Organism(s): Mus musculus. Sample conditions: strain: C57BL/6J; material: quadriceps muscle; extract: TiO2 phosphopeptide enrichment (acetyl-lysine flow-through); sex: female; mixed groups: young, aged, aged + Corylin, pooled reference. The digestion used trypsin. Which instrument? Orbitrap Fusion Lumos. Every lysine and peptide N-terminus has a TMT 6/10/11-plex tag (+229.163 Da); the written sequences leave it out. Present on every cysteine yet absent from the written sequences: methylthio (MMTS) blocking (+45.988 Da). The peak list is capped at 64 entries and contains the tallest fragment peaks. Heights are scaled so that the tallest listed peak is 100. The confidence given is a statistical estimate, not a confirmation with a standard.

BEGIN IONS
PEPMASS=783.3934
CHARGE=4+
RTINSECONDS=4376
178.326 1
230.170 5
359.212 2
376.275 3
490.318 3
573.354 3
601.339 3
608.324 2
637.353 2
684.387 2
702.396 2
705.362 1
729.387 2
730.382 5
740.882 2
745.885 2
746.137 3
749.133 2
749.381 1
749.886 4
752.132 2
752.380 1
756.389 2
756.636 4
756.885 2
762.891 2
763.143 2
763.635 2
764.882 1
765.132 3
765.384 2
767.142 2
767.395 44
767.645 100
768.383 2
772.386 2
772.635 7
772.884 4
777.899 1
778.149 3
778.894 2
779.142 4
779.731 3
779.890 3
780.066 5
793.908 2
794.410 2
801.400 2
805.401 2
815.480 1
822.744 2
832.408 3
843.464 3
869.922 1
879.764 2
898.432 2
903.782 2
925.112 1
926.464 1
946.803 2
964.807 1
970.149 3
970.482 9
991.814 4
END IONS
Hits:
1) ELEEISERLEEAGGATSAQIEM[+15.9949]NK + a sodium ion in place of a proton (+21.982 Da) (site open) (prob. 40%)
Neutral mass: 3129.544 Da
Ions assigned: y1 = 376.275, y2 = 490.318, y3 = 637.353, y13++ = 772.884, b1 = 359.212, b3 = 601.339, b4 = 730.382, b5 = 843.464, b8++ = 608.324, b10++ = 729.387, b11++ = 793.908, y3-CH4SO = 573.354, y13-CH4SO++ = 740.882, precursor-CH4SO++++ = 767.395, precursor-H2O++++ = 778.894, precursor-NH3++++ = 779.142, intact tag = 230.170, precursor-CH4SO++++ M+1 = 767.645, b11++ M+1 = 794.410